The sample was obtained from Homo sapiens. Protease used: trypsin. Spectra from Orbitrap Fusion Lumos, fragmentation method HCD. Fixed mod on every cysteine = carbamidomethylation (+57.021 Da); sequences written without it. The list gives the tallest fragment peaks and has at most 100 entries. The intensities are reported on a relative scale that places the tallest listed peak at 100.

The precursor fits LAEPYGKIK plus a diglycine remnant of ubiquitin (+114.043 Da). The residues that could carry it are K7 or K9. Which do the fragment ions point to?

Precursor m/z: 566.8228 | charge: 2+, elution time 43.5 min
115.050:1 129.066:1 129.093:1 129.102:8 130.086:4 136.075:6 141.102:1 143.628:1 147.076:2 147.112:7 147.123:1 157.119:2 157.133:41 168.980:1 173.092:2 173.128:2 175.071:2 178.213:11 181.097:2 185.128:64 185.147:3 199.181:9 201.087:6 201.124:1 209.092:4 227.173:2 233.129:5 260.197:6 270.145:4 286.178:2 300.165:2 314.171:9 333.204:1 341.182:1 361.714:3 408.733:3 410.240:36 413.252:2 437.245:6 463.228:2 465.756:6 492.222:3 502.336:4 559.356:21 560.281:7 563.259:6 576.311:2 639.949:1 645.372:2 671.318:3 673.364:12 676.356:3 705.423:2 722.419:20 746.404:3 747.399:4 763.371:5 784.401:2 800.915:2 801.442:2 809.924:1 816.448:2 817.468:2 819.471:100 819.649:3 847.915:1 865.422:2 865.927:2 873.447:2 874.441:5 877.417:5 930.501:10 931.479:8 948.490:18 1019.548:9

LAEPYGK[GG]IK, with K7 as the site. Putting the modification on K7 matches y1 at 147.112, y2 at 260.197 and b7 at 873.447; putting it on K9 does not.

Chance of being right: 99%
Matched peaks:
m/z 147.11: y1
m/z 260.20: y2
m/z 502.34: y3
m/z 559.36: y4
m/z 722.42: y5
m/z 361.71: y5²⁺
m/z 819.47: y6
m/z 410.24: y6²⁺
m/z 1019.55: y8
m/z 185.13: b2
m/z 314.17: b3
m/z 873.45: b7
m/z 129.10: y1-H2O
m/z 130.09: y1-NH3
m/z 930.50: y7-H2O
m/z 931.48: y7-NH3
m/z 465.76: y7-H2O²⁺
m/z 157.13: a2
m/z 286.18: a3
m/z 173.09: internal-AE-CO
m/z 201.09: internal-AE
m/z 300.17: internal-GK[GG]
m/z 413.25: internal-GK[GG]I
m/z 463.23: internal-YGK[GG]
m/z 560.28: internal-PYGK[GG]
m/z 576.31: internal-YGK[GG]I
m/z 673.36: internal-PYGK[GG]I
m/z 136.08: imm. Y